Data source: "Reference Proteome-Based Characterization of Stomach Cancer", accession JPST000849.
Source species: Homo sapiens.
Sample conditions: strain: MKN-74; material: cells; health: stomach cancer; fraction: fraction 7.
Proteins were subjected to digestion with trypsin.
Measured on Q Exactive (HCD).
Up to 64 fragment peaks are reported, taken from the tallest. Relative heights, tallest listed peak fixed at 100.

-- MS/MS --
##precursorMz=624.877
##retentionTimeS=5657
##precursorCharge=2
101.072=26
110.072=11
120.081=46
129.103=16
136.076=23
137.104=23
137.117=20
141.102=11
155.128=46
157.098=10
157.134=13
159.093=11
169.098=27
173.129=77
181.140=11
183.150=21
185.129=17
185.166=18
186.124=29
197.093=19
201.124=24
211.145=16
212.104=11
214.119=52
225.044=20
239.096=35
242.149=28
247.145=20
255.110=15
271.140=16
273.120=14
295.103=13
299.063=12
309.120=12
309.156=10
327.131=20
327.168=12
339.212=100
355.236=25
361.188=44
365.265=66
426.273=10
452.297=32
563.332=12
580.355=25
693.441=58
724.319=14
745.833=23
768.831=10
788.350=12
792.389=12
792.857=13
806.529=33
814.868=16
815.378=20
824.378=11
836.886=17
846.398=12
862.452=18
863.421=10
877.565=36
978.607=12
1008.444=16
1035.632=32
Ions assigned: y(1) = 155.128, y(3) = 339.212, y(4) = 452.297, y(5) = 580.355, y(6) = 693.441, y(7) = 806.529, y(8) = 877.565, y(9) = 978.607, y(10) = 1035.632, b(2) = 214.119, b(3) = 271.140, y(1)-H2O = 137.117, y(5)-NH3 = 563.332, b(2)-NH3 = 197.093, a(2) = 186.124, internal-NGT-H2O = 255.110, internal-NGT = 273.120, internal-IIQ = 355.236, internal-AIIQ = 426.273, imm(Q) = 101.072
Best candidate: VNGTAIIQLPSK(+8.01)
P(correct): 99%
Alternatives: none
Calculated monoisotopic mass: 1247.7329 Da
Intensity explained: 41%
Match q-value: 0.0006
Protein match: Large ribosomal subunit protein uL2m (MRPL2, Q5T653)
Protein positions: 220-231
Protein's organism: Homo sapiens
Residues whose order the peaks leave open: V1-N2, P10-S11